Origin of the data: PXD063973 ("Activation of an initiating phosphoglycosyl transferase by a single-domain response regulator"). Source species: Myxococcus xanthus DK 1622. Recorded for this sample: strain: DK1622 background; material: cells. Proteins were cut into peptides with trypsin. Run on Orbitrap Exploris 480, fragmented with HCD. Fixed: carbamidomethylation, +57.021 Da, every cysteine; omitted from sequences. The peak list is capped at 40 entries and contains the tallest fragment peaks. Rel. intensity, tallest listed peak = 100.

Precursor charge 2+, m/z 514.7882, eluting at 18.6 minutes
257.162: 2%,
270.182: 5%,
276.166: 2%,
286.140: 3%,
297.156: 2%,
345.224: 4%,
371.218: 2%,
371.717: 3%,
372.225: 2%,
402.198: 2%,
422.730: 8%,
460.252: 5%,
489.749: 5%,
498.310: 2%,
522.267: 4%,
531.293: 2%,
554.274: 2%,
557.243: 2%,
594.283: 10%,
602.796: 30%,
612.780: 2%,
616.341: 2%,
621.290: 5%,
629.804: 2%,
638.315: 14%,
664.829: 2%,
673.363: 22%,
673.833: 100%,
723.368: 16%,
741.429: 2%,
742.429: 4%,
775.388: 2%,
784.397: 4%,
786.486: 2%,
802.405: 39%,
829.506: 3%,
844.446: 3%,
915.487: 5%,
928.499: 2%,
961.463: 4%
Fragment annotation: 345.224 [y3+ +AVR], 460.252 [y4+ +D], 616.341 [y6+ +GV], 673.363 [y7+ +G], 802.405 [y8+ +E], 915.487 [y9+ +L], 257.162 [y2-NH3+], 784.397 [y8-H2O+], 286.140 [internal VDA]
Best hit: LLEGGVDAVR - 99%
Mass error: -4.2 ppm; Share of listed intensity explained: 26%; Bonds covered: 6 of 9; Observed mass: 1027.562 Da